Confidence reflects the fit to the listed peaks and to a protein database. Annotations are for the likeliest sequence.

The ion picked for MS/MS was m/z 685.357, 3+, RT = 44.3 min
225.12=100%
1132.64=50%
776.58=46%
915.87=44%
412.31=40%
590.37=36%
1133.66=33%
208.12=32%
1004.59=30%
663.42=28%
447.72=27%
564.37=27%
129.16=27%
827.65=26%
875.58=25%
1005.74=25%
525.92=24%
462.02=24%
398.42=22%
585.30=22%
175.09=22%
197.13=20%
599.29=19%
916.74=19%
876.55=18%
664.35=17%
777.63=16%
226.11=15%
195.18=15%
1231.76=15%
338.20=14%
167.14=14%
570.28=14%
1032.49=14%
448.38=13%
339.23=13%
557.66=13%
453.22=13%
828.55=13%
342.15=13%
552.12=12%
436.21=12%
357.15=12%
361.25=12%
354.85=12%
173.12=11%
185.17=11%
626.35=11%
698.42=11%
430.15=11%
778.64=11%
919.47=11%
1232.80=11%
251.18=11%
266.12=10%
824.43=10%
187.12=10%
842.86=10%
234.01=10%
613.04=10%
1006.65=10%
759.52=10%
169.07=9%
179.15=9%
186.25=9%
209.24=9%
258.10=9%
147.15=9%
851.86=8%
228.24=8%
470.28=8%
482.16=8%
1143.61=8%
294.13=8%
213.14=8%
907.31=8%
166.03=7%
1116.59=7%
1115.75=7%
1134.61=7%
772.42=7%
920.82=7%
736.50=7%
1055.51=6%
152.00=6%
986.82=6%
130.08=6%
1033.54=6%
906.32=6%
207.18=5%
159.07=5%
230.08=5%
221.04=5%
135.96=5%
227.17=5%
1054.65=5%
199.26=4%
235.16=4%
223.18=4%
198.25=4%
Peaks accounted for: 225.12 = b2, 1132.64 = y9, 776.58 = y6, 915.87 = y15++, 412.31 = b7++, 590.37 = b10++, 1133.66 = y9 iso1, 1004.59 = y8, 663.42 = y5, 564.37 = y4, 875.58 = y7, 525.92 = b9++, 462.02 = b8++, 175.09 = y1, 197.13 = a2, 876.55 = y7 iso1, 777.63 = y6 iso1, 1231.76 = y10, 436.21 = y3, 1232.80 = y10 iso1, 207.18 = b2-H2O
Peptide matches:
1. SHKEFGHVQEVIVQNFR (confident)
PTMs: none
Formula: C92H140N28O26
Observed mass: 2053.049 Da

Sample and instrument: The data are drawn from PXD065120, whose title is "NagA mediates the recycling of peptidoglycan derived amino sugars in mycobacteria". The sample was prepared from Mycolicibacterium smegmatis. The sample: material: whole cells; medium: Middlebrook 7H9; time: mid-exponential phase (OD600 0.8); genotype: wild type. Digested with trypsin. The instrument in this experiment was Orbitrap Fusion. Expect fragment mass errors of up to 0.5 m/z.